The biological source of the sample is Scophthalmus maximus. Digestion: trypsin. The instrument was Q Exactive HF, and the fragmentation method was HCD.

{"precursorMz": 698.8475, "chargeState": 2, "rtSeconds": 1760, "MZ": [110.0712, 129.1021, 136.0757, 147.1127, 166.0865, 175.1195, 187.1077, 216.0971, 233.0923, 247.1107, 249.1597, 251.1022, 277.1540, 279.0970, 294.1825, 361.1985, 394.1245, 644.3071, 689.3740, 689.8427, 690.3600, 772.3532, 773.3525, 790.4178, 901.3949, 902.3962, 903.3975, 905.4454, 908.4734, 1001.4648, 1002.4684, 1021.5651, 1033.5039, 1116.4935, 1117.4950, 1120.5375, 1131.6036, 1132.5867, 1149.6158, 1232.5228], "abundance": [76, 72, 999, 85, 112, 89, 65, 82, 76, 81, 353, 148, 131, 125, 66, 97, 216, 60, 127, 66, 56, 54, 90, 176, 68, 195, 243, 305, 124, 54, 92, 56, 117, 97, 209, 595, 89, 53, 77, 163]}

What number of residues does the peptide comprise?
Length: 11 residues.

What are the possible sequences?
LYSQDTSQIWR (prob. 0.99)

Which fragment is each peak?
immonium Y (136.0757), y9+ (1120.5375), a2+ (249.1597), y7+ (905.4454), y6+ (790.4178), int. YS (251.1022), b2+ (277.1540), y5+ (689.3740), y8+ (1033.5039), y2+ (361.1985), y1+ (175.1195), int. SQ (216.0971), int. YS-H2O (233.0923), precursor-H2O++ (689.8427)

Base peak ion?
The peak at m/z 136.0757 is immonium Y: the immonium ion of tyrosine.

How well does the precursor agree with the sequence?
The calculated m/z is 698.8464, so the error is +1.6 ppm.

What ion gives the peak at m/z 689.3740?
Peak m/z 689.3740 -> y5+: the last 5 residues (SQIWR), charge 1+.